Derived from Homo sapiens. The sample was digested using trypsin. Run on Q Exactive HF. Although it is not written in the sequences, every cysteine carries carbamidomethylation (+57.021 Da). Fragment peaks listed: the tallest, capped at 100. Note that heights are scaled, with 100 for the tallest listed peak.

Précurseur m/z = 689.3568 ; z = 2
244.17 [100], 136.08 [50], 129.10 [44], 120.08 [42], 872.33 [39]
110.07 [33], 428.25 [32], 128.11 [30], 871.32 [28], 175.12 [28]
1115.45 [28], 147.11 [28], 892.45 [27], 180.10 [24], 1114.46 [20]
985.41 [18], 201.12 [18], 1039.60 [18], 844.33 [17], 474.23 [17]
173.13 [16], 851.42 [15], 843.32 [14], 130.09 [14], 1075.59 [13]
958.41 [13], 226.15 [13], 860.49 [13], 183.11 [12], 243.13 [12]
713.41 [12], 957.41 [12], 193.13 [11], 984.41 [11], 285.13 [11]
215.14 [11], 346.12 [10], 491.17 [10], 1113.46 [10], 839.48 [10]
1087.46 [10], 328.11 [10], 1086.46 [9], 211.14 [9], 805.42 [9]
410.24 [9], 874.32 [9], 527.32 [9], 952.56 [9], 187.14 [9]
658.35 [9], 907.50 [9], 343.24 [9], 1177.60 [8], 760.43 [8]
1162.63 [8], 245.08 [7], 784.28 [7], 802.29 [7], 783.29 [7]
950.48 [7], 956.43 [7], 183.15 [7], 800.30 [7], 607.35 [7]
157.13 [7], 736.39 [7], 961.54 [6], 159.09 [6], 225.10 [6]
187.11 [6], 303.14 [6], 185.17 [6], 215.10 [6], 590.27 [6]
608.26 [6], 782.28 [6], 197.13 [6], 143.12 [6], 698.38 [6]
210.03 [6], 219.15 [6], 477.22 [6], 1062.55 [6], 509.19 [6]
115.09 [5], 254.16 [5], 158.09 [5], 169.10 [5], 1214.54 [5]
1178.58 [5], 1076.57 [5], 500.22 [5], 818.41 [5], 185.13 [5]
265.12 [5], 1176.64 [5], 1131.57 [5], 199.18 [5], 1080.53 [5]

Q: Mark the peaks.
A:
m/z 120.08: immonium F
m/z 158.09: y1-NH3
m/z 173.13: a2
m/z 175.12: y1
m/z 183.11: b2-H2O
m/z 201.12: b2
m/z 474.23: y4
m/z 658.35: y6
m/z 805.42: y7
m/z 892.45: y8
m/z 1062.55: y10

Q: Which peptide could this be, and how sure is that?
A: VTDGISFAIPSDR
Reliability: 99%

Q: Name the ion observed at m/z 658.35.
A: At m/z 658.35: y6, corresponding to the last 6 residues (AIPSDR), charge 1+.

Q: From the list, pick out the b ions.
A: b2.

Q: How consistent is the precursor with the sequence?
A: The theoretical m/z is 689.3541, which gives an error of +4.0 ppm.